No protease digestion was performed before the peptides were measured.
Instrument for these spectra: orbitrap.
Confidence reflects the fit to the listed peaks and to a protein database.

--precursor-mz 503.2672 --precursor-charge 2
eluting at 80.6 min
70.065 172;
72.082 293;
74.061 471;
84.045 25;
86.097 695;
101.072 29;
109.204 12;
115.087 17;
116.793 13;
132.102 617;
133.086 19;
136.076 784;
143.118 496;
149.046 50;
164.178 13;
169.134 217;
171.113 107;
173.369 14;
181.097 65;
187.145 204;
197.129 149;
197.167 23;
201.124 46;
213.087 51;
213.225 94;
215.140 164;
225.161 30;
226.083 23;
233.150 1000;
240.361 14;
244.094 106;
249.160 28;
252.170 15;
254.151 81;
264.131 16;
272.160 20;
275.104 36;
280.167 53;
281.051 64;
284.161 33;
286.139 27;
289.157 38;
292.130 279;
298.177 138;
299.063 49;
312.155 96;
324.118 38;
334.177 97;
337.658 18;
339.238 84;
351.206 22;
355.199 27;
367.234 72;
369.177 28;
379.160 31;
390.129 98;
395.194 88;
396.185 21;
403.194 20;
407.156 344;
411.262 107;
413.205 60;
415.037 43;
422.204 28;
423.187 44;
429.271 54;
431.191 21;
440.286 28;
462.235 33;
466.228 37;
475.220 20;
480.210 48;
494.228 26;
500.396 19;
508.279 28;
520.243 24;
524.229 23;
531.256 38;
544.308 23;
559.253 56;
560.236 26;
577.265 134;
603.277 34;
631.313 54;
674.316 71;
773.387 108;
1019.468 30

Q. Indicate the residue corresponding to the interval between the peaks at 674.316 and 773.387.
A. They sit 99.071 apart, and that matches valine (V) (residue mass 99.068).

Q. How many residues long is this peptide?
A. Residues: 9.

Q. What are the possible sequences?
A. GLYQDPVTL (99%)

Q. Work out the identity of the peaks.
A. 233.150 y(2) | 136.076 immonium Y | 86.097 immonium L/I | 132.102 y(1) | 143.118 a(2) | 74.061 immonium T | 407.156 internal YQD | 72.082 immonium V | 292.130 internal YQ | 169.134 internal PV-CO | 70.065 immonium P | 215.140 y(2)-H2O | 197.129 internal PV | 298.177 internal PVT | 577.265 b(5) | 773.387 b(7) | 411.262 y(4)-H2O | 171.113 b(2) | 244.094 internal QD | 334.177 b(3) | 312.155 internal DPV | 674.316 b(6) | 413.205 internal DPVT | 559.253 b(5)-H2O | 429.271 y(4) | 280.167 internal PVT-H2O | 213.087 internal DP | 201.124 internal VT | 462.235 b(4) | 101.072 immonium Q | 560.236 b(5)-NH3 | 84.045 immonium Q-NH3 | 520.243 internal LYQD

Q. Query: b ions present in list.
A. b2, b3, b4, b5, b6 and b7.

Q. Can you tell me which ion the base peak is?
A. mz=233.150; ion=y(2); description=the last 2 residues (TL), charge 1+

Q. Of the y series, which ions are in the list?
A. y1, y2 and y4.